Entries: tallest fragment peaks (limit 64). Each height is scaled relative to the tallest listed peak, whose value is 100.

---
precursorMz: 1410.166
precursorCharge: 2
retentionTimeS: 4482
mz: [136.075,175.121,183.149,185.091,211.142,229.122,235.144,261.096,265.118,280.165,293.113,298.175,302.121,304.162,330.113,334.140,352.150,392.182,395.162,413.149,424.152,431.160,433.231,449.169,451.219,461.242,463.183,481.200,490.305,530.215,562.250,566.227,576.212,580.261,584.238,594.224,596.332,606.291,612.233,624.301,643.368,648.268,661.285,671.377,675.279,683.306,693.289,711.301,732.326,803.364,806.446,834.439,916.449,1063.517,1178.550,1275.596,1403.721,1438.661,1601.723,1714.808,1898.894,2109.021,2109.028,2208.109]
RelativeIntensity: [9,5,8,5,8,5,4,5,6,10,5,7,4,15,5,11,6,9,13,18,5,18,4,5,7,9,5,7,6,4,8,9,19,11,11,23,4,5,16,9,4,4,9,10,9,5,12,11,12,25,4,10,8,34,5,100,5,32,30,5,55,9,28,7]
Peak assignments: 1275.60 y11; 1898.89 y16; 1063.52 y9; 1438.66 y12; 1601.72 y13; 2109.03 y18; 803.36 y7; 594.22 b5-H2O; 431.16 b4-H2O; 612.23 b5; 304.16 y2; 693.29 b6-H2O; 732.33 y6; 334.14 internal STY-H2O; 711.30 b6; 584.24 a5; 671.38 internal PLPSIY; 280.17 internal LPS-H2O; 624.30 internal PSIYY; 136.08 Imm-Y; 461.24 internal TYVP; 661.29 y5; 211.14 internal PL; 916.45 y8; 183.15 internal PL-CO; 298.18 internal LPS; 451.22 internal STYV; 2208.11 y19; 352.15 internal STY; 265.12 internal TY; 1714.81 y14; 330.11 b3-H2O; 683.31 a6; 1178.55 y10; 185.09 internal PS; 175.12 y1; 449.17 b4; 530.22 y4-NH3
Plausible peptides: {"EMSTYVPLPSIYYPDFIAANQDER": "99%"}
Modifications: none; Chemical formula: C128H187N29O41S; Monoisotopic mass: 2818.3160 Da; Precursor neutral mass: 2818.317 Da

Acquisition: Proteins were subjected to digestion with trypsin.